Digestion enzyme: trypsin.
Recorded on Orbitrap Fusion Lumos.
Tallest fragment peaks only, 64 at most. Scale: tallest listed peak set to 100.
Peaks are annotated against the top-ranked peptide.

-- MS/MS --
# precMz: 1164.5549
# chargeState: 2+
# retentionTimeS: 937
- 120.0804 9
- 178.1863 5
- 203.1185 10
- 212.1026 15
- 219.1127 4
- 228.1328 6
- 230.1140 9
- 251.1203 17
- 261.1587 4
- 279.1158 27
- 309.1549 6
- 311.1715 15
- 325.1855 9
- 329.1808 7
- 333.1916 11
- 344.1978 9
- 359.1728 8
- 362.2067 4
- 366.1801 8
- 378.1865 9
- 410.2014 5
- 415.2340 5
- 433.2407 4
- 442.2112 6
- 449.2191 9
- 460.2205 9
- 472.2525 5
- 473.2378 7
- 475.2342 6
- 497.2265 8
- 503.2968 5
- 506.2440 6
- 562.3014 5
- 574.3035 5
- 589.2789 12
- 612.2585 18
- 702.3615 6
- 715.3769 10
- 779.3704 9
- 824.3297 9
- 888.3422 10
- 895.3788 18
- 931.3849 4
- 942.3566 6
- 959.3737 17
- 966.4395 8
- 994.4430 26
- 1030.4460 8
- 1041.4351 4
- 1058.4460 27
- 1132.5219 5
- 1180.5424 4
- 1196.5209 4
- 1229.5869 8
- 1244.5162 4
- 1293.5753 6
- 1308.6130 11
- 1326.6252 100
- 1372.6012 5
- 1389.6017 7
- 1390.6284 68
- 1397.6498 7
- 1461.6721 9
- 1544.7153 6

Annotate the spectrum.
333.19 -> y2+ +WK; 503.30 -> y4+ +AV; 779.37 -> y6+ +M(ox)E; 1196.52 -> y10+; 1293.58 -> y11+ +P; 1390.63 -> y12+ +P; 1461.67 -> y13+ +A; 279.12 -> b2+ +FM; 378.19 -> b3+ +V; 506.24 -> b4+ +Q; 415.23 -> y3-NH3+; 715.38 -> y6-CH4SO+; 1132.52 -> y10-CH4SO+; 1326.63 -> y12-CH4SO+; 589.28 -> b5-H2O+; 702.36 -> b6-H2O+; 251.12 -> a2+; 309.15 -> PPN internal; 311.17 -> VQT-H2O internal; 329.18 -> VQT internal; 344.20 -> TIF-H2O internal; 359.17 -> MVQ internal; 362.21 -> TIF internal; 410.20 -> PPNT internal; 433.24 -> TIFA internal; 460.22 -> MVQT internal; 612.26 -> PPNTSD internal; 120.08 -> imm(F)

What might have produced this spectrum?
FMVQTIFAPPNTSDM(ox)EAVWK
Assignment confidence: secure, 99%
Next best: none close

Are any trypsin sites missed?
No.

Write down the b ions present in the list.
b2, b3 and b4.

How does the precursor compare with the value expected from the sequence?
The theoretical value, m/z 1164.5556, yields a relative error of -0.6 ppm.